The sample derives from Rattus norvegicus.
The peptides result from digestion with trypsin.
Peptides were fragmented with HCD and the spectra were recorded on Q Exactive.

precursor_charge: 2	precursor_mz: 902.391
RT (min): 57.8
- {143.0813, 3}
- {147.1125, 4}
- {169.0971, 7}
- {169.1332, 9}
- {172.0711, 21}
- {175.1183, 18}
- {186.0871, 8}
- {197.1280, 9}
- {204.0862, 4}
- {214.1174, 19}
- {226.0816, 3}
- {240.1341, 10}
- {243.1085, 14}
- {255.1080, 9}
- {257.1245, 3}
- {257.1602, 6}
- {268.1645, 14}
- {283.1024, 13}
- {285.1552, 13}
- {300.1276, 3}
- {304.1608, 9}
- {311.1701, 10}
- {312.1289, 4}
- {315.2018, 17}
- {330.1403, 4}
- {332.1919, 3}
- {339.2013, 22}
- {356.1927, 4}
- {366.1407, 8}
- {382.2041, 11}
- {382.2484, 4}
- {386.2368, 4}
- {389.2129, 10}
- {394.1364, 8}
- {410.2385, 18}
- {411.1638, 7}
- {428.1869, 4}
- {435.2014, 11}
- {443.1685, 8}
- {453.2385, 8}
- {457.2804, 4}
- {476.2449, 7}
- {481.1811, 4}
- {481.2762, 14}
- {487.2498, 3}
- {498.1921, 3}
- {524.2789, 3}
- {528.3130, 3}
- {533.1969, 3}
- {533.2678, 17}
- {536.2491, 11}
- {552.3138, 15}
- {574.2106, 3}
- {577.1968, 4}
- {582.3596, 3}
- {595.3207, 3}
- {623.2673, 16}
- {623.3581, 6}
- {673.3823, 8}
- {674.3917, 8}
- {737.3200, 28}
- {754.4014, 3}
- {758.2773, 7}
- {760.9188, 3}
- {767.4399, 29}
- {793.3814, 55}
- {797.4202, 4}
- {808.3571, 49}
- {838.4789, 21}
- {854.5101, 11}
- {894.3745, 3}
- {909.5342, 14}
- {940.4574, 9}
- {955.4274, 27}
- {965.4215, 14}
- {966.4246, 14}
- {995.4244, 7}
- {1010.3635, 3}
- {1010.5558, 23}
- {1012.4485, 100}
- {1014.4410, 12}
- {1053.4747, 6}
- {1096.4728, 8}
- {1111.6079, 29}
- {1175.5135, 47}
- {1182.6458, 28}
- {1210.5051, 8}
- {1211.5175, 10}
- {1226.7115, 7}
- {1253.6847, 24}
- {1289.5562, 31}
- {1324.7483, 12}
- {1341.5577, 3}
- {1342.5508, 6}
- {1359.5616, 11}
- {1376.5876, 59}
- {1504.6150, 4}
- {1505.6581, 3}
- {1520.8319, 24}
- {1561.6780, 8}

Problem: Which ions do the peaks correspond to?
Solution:
175.1183: y1
304.1608: y2
435.2014: y3
536.2491: y4
737.3200: y6
808.3571: y7
955.4274: y8
1012.4485: y9
1175.5135: y10
1289.5562: y11
1376.5876: y12
1561.6780: y14
172.0711: b2
243.1085: b3
300.1276: b4
428.1869: b5
995.4244: y9-NH3
1359.5616: y12-NH3
226.0816: b3-NH3
283.1024: b4-NH3
411.1638: b5-NH3
498.1921: b6-NH3
257.1245: int AGQ
312.1289: int QSN-H2O
330.1403: int QSN

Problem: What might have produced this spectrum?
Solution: GNAGQSNYGFANSTMER
Estimated confidence: secure, 99%
Looks chimeric with: MGGGGTMNMGDPYGSGGQK, charge 2, m/z 901.37; its peaks: y1 147.1125, y3 332.1919, y4 389.2129, y5 476.2449, y6 533.2678, y8 793.3814, y11 1096.4728, y12 1210.5051, y13 1341.5577